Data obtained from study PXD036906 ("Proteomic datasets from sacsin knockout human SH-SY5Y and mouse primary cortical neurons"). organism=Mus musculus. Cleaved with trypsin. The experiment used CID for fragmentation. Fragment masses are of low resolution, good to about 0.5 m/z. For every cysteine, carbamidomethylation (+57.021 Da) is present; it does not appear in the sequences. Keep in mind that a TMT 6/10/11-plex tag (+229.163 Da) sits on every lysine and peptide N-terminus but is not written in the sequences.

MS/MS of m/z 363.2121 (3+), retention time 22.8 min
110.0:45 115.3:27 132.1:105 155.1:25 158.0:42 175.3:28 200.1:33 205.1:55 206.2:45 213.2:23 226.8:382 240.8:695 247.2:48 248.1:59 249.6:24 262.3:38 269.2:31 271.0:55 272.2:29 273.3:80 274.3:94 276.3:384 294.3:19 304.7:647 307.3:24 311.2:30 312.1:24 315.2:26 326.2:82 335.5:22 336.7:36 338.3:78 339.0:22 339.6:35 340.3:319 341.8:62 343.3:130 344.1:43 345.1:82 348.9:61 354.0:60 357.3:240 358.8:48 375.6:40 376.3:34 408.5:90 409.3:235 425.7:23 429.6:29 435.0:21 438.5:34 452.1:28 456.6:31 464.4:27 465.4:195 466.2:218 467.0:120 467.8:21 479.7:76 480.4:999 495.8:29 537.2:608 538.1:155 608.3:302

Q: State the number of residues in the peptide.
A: Its length is 8 residues.

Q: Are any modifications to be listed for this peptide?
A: None to report.

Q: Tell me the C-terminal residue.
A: R, arginine.

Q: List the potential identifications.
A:
1. LHAGAAYR [firm]

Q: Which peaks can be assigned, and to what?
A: 338.3: y2, 409.3: y3, 537.2: y5, 269.2: y5++, 608.3: y6, 343.3: b1, 276.3: b3++, 340.3: b5++, 240.8: y4++ or b2++, 304.7: y6++ or b4++, 480.4: b2 or y4, 357.3: p-H2O+++, 110.0: H immonium, 538.1: y5 iso1